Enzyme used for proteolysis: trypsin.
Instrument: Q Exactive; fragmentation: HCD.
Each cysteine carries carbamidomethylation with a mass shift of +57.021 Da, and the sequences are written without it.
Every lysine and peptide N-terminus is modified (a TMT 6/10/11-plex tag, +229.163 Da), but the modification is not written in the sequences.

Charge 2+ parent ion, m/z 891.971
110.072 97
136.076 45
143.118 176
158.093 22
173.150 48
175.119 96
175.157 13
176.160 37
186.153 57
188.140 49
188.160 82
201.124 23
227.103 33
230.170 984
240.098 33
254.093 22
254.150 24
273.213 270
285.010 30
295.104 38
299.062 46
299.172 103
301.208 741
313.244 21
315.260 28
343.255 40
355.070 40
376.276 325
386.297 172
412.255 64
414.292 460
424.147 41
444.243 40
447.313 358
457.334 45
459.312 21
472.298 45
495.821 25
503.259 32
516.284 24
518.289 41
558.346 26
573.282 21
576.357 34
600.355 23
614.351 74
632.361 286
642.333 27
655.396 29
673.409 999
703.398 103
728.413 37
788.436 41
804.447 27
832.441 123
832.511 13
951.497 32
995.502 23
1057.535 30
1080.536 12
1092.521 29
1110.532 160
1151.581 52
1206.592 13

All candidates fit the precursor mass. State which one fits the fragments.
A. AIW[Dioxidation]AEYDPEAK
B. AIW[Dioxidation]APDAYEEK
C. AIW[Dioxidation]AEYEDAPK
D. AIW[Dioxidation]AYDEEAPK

Candidate A, AIW[Dioxidation]AEYDPEAK.

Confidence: probable, 90%
Explained peaks:
- 673.409: y4
- 230.170: cleaved tag
- 301.208: b1
- 414.292: b2
- 447.313: y2
- 376.276: y1
- 632.361: b3
- 273.213: a1
- 386.297: a2
- 1110.532: b7
- 832.441: b5
- 703.398: b4
- 614.351: b3-H2O
- 1151.581: y8
- 136.076: immonium Y
- 788.436: y5
- 576.357: y3
- 227.103: int PE
- 951.497: y6
- 655.396: y4-H2O
- 1092.521: b7-H2O
- 804.447: a5
- 558.346: y3-H2O
- 995.502: b6
- 1080.536: y7